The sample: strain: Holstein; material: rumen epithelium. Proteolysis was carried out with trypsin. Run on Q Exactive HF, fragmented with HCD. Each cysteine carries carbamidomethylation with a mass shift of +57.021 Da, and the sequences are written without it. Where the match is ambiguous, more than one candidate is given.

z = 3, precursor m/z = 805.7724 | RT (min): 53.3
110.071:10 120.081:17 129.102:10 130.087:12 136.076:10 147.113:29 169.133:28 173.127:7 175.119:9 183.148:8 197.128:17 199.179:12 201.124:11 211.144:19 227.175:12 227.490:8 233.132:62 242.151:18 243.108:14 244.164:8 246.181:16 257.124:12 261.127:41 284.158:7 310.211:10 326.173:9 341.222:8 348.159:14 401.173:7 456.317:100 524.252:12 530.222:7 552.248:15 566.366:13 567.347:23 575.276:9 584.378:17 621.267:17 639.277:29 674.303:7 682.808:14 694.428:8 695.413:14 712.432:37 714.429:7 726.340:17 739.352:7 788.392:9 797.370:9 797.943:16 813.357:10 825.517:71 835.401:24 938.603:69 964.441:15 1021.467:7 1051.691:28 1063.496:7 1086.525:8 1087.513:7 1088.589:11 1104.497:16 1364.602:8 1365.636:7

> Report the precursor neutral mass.
2414.295 Da, where the mass equals 3 times (m/z − 1.00728).

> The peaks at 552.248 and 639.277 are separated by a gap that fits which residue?
The peaks are 87.029 apart, matching serine (S) with residue mass 87.032.

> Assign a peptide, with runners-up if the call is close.
* M[Oxidation]LSGFSPVEGTNQLLLQQPLVK (99%)

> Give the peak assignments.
{"y1": 147.11, "y2": 246.18, "y4": 456.32, "y5": 584.38, "y6": 712.43, "y7": 825.52, "y8": 938.60, "y9": 1051.69, "b2": 261.13, "b3": 348.16, "b5": 552.25, "b6": 639.28, "b8": 835.40, "b9": 964.44, "b10": 1021.47, "b13": 1364.60, "y1-H2O": 129.10, "y1-NH3": 130.09, "y5-NH3": 567.35, "y6-NH3": 695.41, "b2-CH4SO": 197.13, "b3-CH4SO": 284.16, "b6-H2O": 621.27, "b11-H2O": 1104.50, "a2": 233.13, "a5": 524.25, "internal-LS-CO": 173.13, "internal-PL-CO": 183.15, "internal-LL-CO": 199.18, "internal-LS": 201.12, "internal-PL": 211.14, "internal-LL": 227.18, "internal-QL": 242.15, "internal-NQ": 243.11, "internal-QQ": 257.12, "internal-PLV": 310.21, "internal-PVE": 326.17, "imm(F)": 120.08}

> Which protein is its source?
Alpha-2-macroglobulin like 1 (A2ML1, F1MB32), residues 1375 to 1396.

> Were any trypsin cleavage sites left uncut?
None were missed.

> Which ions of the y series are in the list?
y1, y2, y4, y5, y6, y7, y8 and y9.